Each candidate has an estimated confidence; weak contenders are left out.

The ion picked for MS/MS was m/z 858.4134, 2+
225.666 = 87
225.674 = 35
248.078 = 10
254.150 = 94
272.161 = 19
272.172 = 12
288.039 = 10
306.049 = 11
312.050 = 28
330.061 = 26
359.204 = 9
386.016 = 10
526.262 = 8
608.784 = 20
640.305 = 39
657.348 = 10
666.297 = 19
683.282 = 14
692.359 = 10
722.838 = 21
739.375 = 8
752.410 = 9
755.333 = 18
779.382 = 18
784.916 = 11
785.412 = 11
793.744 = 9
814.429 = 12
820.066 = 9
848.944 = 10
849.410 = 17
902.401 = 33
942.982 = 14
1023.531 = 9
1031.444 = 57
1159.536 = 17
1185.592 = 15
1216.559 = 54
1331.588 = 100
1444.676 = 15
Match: GTLIDGKEFDNSYTR [99%]
PTMs: none; Calculated monoisotopic mass: 1714.8162 Da; Precursor mass error: -2.3 ppm; Cleavages seen: 10 of 14; Measured neutral mass: 1714.812 Da; Order not shown by the fragments: G1-T2, S12-R15
Annotation: y11 1331.588; b3-H2O 254.150; y8 1031.444; y10 1216.559; y5 640.305; y7 902.401; y12^2 722.838; y10^2 608.784; b3 272.161; y11^2 666.297; y6 755.333; y13^2 779.382; p-H2O^2 849.410; y9 1159.536; y12 1444.676; b8 814.429; y4 526.262

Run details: Proteolysis was carried out with trypsin. Which instrument and fragmentation? Orbitrap Exploris 480 and HCD.